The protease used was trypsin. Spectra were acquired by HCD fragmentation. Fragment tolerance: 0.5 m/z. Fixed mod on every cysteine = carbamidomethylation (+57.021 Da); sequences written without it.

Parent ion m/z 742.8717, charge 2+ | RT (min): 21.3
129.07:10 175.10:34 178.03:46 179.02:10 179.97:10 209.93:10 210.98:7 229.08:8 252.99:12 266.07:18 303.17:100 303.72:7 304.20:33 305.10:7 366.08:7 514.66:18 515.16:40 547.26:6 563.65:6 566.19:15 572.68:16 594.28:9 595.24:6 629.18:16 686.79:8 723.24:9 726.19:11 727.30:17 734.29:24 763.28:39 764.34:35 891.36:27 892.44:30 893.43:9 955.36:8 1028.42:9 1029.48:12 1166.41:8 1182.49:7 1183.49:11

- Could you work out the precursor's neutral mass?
  A neutral mass of 1483.729 Da follows from (m/z − 1.00728) × 2.

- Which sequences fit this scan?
  LDLDHKSEEDKR (confident)

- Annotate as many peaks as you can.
  * 175.10 = y1
* 303.17 = y2
* 547.26 = y4
* 763.28 = y6
* 891.36 = y7
* 1028.42 = y8
* 515.16 = y8++
* 572.68 = y9++
* 629.18 = y10++
* 686.79 = y11++
* 229.08 = b2
* 594.28 = b5
* 1182.49 = b10
* 566.19 = a5